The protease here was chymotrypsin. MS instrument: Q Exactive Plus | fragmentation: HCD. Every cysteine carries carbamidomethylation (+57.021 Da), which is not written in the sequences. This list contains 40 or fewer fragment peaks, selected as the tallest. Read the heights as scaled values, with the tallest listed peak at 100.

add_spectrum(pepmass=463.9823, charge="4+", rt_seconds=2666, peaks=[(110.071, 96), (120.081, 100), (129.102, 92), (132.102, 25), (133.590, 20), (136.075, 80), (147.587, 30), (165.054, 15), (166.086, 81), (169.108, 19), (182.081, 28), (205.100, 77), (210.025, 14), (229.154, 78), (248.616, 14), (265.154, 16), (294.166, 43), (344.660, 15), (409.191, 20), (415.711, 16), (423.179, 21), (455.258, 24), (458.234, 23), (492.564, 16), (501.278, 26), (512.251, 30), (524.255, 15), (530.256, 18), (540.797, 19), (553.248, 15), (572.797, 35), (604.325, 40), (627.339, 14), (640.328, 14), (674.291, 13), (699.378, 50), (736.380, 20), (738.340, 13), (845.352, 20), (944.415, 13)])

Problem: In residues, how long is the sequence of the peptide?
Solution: 15 residues in total.

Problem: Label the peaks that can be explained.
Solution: 166.086 [y1]; 265.154 [y2]; 294.166 [b2]; 147.587 [b2²⁺]; 409.191 [b3]; 205.100 [b3²⁺]; 248.616 [b4²⁺]; 553.248 [b5]; 845.352 [b7]; 423.179 [b7²⁺]; 944.415 [b8]; 674.291 [b11²⁺]; 738.340 [b12²⁺]; 492.564 [b12³⁺]; 530.256 [b13³⁺]; 110.071 [imm(H)]; 120.081 [imm(F)]; 136.075 [imm(Y)]

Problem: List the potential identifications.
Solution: RHDSGYEVHHQ[Deamidated]KLVF
Certainty: 0.90

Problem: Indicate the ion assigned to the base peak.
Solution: At m/z 120.081 the ion is imm(F), which denotes the immonium ion of phenylalanine.

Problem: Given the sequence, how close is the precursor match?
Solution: Theoretical m/z = 463.9827, thus error = -0.8 ppm.

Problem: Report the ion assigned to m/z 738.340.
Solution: The m/z 738.340 peak is b12²⁺, meaning the first 12 residues (RHDSGYEVHHQK), charge 2+.

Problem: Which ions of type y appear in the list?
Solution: y1 and y2.